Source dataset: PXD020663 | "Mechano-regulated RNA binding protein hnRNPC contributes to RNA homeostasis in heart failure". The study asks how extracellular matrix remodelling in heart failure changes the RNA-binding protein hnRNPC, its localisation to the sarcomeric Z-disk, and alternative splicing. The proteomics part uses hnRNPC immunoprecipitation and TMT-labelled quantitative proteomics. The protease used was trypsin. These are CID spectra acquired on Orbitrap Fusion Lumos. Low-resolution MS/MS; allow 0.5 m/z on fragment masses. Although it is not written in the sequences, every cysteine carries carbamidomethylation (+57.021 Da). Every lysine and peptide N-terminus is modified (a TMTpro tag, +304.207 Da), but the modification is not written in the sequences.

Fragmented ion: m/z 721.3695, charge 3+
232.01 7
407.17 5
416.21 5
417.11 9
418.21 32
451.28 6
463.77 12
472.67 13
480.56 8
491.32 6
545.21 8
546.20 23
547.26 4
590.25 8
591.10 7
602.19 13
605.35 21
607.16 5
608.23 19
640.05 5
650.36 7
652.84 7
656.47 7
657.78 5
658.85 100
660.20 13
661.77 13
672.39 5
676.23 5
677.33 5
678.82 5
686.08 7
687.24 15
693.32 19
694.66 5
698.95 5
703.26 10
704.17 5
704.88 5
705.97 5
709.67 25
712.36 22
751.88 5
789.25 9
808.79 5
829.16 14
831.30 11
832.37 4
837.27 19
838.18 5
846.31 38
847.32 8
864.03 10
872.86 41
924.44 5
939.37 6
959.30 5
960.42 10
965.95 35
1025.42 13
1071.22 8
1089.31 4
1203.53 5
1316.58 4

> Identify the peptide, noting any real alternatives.
  WVQLEENLGENGAWGR (0.99)

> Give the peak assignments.
y2 (232.01); y3 (418.21); y5 (546.20); y6 (660.20); y7 (789.25); y8 (846.31); y9 (959.30); b1 (491.32); b2 (590.25); b4 (831.30); b5 (960.42); b7 (1203.53); b8 (1316.58); b8²⁺ (658.85); b9²⁺ (687.24); b10²⁺ (751.88); b11²⁺ (808.79); b12²⁺ (837.27); b13²⁺ (872.86); b14²⁺ (965.95); b13-H2O²⁺ (864.03); y9²⁺ or b5²⁺ (480.56); y11²⁺ or b7²⁺ (602.19); y5 isotope (547.26); b4 isotope (832.37); y8 isotope (847.32)